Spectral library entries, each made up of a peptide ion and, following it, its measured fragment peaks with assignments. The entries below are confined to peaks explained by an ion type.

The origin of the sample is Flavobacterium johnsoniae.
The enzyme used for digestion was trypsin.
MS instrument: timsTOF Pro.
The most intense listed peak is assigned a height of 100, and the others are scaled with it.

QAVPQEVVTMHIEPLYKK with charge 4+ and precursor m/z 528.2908
(299.1730 27) b(3) | (370.1580 20) internal-TMH | (396.2250 27) b(4) | (514.3040 24) y(8)²⁺ | (630.3460 76) y(10)²⁺ | (648.4000 54) y(5) | (653.3270 49) b(6) | (670.8800 9) y(11)-H2O²⁺
(679.8820 64) y(11)²⁺ | (680.3830 100) y(11)²⁺ isotope | (729.4120 23) y(12)²⁺ | (752.3960 14) b(7) | (777.4460 26) y(6) | (793.9400 11) y(13)²⁺ | (890.5330 75) y(7) | (1027.6010 17) y(8)
(1259.6851 13) y(10) | (1260.6810 17) y(10) isotope | (1569.8521 39) y(13)-NH3
Confidence in the match: 99%

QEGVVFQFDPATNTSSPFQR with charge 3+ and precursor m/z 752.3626
(397.1740 14) b(4)-NH3 | (414.1980 16) b(4) | (431.1910 4) internal-FDPA | (460.2230 8) y(8)-NH3²⁺ | (495.2560 6) b(5)-H2O | (496.2420 18) b(5)-NH3 | (510.2540 8) y(9)-H2O²⁺ | (510.7470 12) y(9)-NH3²⁺
(513.2680 30) b(5) | (547.2980 45) y(4) | (594.2980 13) y(11)-H2O²⁺ | (634.3310 39) y(5) | (721.3650 60) y(6) | (770.3770 9) b(7)-H2O | (788.3970 46) b(7) | (822.4100 33) y(7)
(918.4410 9) b(8)-NH3 | (935.4610 15) b(8) | (936.4530 44) y(8) | (1020.4790 5) y(9)-NH3 | (1037.5031 37) y(9) | (1050.4890 66) b(9) | (1147.5480 34) b(10) | (1205.5950 100) y(11)
(1218.5811 8) b(11) | (1450.6760 11) y(13)-NH3 | (1516.7111 13) b(14)-H2O | (1534.7190 27) b(14) | (1577.7230 5) y(14)-H2O | (1603.7560 6) b(15)-H2O | (1724.8060 19) y(15)-H2O | (1742.8090 8) y(15)
Confidence in the match: 99%

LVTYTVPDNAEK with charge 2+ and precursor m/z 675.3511
(213.1560 2) b(2) | (237.1220 3) internal-TY-CO | (247.1070 4) internal-TY-H2O | (265.1190 5) internal-TY | (296.1960 6) b(3)-H2O | (314.2020 9) b(3) | (366.1660 9) internal-TYT | (461.2370 18) y(4)
(465.2340 4) internal-VTYT | (518.7500 5) y(9)²⁺ | (527.2070 8) internal-PDNAE | (569.2750 4) y(10)²⁺ | (578.3130 4) b(5) | (655.3080 5) y(6)-H2O | (673.3150 100) y(6) | (772.3850 39) y(7)
(873.4290 56) y(8) | (1036.4919 47) y(9) | (1119.5310 38) y(10)-H2O | (1137.5430 63) y(10) | (1349.6899 20) p
Confidence in the match: 99%